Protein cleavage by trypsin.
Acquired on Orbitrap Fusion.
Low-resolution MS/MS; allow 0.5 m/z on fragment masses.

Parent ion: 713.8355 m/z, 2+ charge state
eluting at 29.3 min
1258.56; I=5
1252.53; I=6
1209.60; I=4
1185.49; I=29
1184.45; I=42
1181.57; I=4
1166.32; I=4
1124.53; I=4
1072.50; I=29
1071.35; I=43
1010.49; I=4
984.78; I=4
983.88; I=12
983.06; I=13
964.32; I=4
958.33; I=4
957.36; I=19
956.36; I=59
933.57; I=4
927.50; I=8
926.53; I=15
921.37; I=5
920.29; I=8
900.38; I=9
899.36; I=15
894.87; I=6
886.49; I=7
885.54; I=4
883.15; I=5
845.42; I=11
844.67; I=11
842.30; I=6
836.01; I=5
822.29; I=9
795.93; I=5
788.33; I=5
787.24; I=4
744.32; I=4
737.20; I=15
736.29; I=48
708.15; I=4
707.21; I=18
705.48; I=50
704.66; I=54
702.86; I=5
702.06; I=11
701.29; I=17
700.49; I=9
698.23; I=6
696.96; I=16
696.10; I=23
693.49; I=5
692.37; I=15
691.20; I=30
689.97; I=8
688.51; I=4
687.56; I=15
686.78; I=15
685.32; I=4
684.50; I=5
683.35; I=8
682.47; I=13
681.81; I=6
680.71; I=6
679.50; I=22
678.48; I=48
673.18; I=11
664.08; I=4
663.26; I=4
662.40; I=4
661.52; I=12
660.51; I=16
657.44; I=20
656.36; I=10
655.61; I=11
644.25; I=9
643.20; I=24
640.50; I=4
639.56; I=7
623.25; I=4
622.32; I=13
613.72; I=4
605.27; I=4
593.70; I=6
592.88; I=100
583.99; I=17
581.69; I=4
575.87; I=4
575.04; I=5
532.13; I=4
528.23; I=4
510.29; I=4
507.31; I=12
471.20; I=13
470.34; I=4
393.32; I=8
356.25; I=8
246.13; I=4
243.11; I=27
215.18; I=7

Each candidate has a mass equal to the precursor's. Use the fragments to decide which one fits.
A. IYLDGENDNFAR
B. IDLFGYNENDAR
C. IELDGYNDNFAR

Result: C, IELDGYNDNFAR. Totals of matched b and y ions: 11 for A, 4 for B and 19 for C.

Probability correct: 99%
Ions assigned: a2 (215.18) | b2 (243.11) | y2 (246.13) | b3 (356.25) | b4 (471.20) | y4 (507.31) | b5-H2O (510.29) | b5 (528.23) | y10²⁺ (592.88) | y5-NH3 (605.27) | y5 (622.32) | y5 13C (623.25) | y11²⁺ (657.44) | b6-H2O (673.18) | b6 (691.20) | b6 13C (692.37) | p-H2O²⁺ (704.66) | y6 (736.29) | y6 13C (737.20) | b7-H2O (787.24) | b7-NH3 (788.33) | y7 (899.36) | y7 13C (900.38) | b8 (920.29) | b8 13C (921.37) | y8 (956.36) | y8 13C (957.36) | y9 (1071.35) | y9 13C (1072.50) | b10 (1181.57) | y10 (1184.45) | y10 13C (1185.49) | b11 (1252.53)